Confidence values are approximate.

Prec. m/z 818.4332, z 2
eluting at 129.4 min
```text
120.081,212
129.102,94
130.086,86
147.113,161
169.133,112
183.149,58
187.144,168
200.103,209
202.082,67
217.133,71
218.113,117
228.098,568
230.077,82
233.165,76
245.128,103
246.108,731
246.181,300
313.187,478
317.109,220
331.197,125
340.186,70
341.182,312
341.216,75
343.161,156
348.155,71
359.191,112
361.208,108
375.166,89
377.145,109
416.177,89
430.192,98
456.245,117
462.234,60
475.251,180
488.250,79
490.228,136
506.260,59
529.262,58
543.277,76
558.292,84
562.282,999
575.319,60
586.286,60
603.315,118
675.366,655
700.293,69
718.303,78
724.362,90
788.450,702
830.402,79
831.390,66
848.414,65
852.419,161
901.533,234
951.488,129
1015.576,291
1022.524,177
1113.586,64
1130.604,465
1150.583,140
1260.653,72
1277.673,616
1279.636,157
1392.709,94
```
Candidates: {"SGTIFDNLLISNDVK": "99%"}
Precursor mass error: +0.2 ppm
Bond coverage: 12 of 14
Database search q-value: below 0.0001
Precursor neutral mass: 1634.852 Da
Order not shown by the fragments: S1-T3
Peak annotations:
y5: 562.282
b3: 246.108
y7: 788.450
y6: 675.366
y11: 1277.673
b3-H2O: 228.098
y10: 1130.604
b4-H2O: 341.182
y2: 246.181
y9: 1015.576
y8: 901.533
internal SND: 317.109
immonium F: 120.081
y4: 475.251
y1: 147.113
internal DNL: 343.161
internal IFDN: 490.228
a4: 331.197
a3: 218.113
internal DNLL: 456.245
b4: 359.191
internal FDN: 377.145
y3: 361.208
internal ISND: 430.192
y1-H2O: 129.102
internal SNDV: 416.177
y1-NH3: 130.086
internal DN: 230.077
b5-H2O: 488.250
b8-H2O: 830.402
b7-NH3: 718.303
internal NLL: 341.216
y11-NH3: 1260.653
internal SN: 202.082
b8-NH3: 831.390
b8: 848.414
y10-NH3: 1113.586
b5: 506.260

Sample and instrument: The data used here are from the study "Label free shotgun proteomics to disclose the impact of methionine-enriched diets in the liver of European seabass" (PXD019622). Derived from Dicentrarchus labrax. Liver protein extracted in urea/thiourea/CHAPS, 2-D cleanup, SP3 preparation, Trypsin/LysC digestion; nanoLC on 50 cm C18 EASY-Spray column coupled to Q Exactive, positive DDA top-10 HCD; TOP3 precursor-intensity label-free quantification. Proteins were subjected to digestion with trypsin. Measurements were performed with Q Exactive as the instrument.